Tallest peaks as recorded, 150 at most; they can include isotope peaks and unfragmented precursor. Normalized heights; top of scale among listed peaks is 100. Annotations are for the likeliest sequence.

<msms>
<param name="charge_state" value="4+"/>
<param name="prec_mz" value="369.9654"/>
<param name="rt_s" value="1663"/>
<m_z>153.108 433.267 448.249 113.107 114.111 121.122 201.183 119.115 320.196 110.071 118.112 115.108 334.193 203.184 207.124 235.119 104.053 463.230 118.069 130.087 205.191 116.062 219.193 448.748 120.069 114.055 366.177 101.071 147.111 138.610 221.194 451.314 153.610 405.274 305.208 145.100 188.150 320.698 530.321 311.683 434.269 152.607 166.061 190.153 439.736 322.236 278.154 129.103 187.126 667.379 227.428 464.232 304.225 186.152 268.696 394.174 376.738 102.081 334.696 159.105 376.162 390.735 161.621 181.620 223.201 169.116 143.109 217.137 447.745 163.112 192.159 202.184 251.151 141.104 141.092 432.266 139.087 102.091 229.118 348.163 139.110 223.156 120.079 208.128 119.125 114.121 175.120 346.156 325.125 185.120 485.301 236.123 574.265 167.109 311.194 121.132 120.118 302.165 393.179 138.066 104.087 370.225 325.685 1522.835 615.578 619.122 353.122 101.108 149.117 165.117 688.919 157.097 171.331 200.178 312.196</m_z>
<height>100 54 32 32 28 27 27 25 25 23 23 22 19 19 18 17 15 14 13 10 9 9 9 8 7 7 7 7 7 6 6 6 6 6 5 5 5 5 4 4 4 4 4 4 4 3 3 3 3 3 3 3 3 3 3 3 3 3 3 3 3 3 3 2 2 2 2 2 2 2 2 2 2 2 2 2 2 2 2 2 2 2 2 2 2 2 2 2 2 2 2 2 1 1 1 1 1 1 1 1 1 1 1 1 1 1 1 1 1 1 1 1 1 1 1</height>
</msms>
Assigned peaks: 101.07 (imm Q), 104.05 (imm M), 110.07 (imm H), 113.11 (tag reporter), 114.11 (tag reporter), 114.12 (tag reporter), 115.11 (tag reporter), 118.11 (tag reporter), 119.12 (tag reporter), 120.12 (tag reporter), 121.12 (tag reporter), 305.21 (intact tag), 334.19 (b3^2), 334.70 (b3^2 iso1), 366.18 (HLD internal), 390.74 (b4^2), 405.27 (a1), 433.27 (b1), 434.27 (b1 iso1), 439.74 (b5-NH3^2), 448.25 (b5^2), 448.75 (b5^2 iso1), 451.31 (y1), 463.23 (PHLD internal), 464.23 (PHLD internal iso1), 530.32 (b2), 667.38 (b3)
Peptide call: (+304.21)-QPHLDMK(+304.21) 0.98
PTMs: an iTRAQ 8-plex tag on the N-terminus and an iTRAQ 8-plex tag on K7 | Calculated mass: 1475.8380 Da | Mass error: -3.7 ppm | Matched intensity: 46% | Cleavages seen: 6 of 6 | Observed mass: 1475.832 Da | Stretches of unproven order: none

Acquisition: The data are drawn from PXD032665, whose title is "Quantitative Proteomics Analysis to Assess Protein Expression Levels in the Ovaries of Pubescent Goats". Sample: Capra hircus. Conditions of this sample: strain: Anhui white goat; material: ovary; itraq mix: prepubertal and pubertal ovaries. Protein digestion was performed with trypsin. Data were collected on Q Exactive HF.